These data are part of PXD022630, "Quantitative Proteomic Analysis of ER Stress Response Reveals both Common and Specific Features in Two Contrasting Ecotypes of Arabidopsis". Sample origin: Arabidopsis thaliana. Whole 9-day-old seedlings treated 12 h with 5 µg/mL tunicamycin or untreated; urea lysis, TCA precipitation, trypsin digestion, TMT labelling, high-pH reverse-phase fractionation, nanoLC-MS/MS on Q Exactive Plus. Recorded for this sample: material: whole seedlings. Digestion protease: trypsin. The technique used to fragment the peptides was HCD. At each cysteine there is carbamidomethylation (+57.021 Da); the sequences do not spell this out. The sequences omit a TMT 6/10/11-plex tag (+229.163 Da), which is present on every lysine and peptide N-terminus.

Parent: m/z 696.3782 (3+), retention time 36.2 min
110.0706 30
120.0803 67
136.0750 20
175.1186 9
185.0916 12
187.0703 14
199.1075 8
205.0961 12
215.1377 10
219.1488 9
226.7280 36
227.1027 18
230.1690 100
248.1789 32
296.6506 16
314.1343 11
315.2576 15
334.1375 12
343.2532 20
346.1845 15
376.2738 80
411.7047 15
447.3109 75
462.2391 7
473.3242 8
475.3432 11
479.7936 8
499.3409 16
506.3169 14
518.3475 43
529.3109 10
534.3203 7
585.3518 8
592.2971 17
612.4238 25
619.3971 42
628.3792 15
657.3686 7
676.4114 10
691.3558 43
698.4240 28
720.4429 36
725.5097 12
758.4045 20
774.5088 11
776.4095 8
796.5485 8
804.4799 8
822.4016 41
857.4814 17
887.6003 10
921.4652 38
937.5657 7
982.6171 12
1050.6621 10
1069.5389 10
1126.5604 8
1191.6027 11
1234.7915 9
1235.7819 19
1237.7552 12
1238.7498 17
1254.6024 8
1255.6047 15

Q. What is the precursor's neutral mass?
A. The calculation (m/z − 1.00728) × 3 returns 2086.113 Da.

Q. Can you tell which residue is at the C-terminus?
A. Lysine (K).

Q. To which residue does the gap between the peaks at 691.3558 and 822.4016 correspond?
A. Observed difference: 131.0458. Matching residue: methionine (M). Residue mass: 131.0405.

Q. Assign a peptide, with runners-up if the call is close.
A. TNM[Oxidation]VMVFGEITTAAK
Probability correct: 0.99

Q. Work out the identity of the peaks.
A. 120.0803 (imm. F), 230.1690 (whole tag), 334.1375 (int(FGE)), 376.2738 (y1), 447.3109 (y2), 518.3475 (y3), 592.2971 (b3), 619.3971 (y4), 691.3558 (b4), 720.4429 (y5), 758.4045 (b5-CH4SO), 822.4016 (b5), 857.4814 (b6-CH4SO), 921.4652 (b6), 1254.6024 (b9)

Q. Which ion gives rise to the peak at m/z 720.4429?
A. That peak, m/z 720.4429, is y5: the last 5 residues (TTAAK), charge 1+.